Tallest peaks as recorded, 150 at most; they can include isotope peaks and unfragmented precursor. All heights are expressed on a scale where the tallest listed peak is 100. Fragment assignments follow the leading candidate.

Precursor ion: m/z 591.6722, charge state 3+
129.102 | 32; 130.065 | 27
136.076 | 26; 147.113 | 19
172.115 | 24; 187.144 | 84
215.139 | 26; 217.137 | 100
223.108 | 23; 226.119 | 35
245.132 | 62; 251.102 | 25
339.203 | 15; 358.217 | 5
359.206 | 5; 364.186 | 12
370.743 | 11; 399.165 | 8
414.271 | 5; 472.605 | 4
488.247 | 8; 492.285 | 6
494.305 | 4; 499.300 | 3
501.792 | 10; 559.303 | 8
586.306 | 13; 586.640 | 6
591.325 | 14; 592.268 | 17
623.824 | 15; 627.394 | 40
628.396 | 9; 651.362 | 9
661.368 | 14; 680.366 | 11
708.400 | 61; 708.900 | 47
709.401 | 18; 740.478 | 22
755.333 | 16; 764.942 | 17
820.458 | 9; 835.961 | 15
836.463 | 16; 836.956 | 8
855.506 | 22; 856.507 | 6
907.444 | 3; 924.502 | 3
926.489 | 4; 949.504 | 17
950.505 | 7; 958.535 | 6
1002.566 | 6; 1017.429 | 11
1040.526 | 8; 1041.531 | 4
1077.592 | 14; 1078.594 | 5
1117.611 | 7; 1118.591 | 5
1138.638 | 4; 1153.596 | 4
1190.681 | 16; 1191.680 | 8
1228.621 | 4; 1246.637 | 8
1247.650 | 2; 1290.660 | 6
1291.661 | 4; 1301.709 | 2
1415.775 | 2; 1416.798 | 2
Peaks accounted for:
147.113 → y1 +K
492.285 → y4 +TLM
820.458 → y7 +SLQ
949.504 → y8 +E
1077.592 → y9 +K
1190.681 → y10 +L
708.400 → y12 2+ +PQ
472.605 → y12 3+
764.942 → y13 2+ +I
245.132 → b2 +ML
358.217 → b3 +I
129.102 → y1-H2O
1301.709 → y11-NH3
651.362 → y11-NH3 2+
217.137 → a2
339.203 → internal-IPQ
708.900 → y12 2+ isotope
709.401 → y12 2+ 2nd isotope
950.505 → y8 isotope
1078.594 → y9 isotope
1191.680 → y10 isotope
Call: MLIPQLKESLQTLMK
Posterior probability: 99%
Elemental formula: C79H141N19O22S2
Calculated mass: 1771.9940 Da
Precursor mass error: +0.4 ppm
Share of listed intensity explained: 41%
Cleavages seen: 8 of 14
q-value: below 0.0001
Source protein: Mediator of RNA polymerase II transcription subunit 29 (Med29, Q9DB91)
Species: Mus musculus
Order taken from the database: M1-L2, P4-Q5, S9-Q11, T12-M14

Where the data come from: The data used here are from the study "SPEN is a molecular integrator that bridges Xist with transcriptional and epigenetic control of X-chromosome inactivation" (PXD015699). Species sampled: Mus musculus. Experimental condition: material: nuclear extract; extract: GFP-trap immunoprecipitate. Digestion enzyme: trypsin. The mass spectrometer used was Q Exactive HF-X, with HCD as the fragmentation method.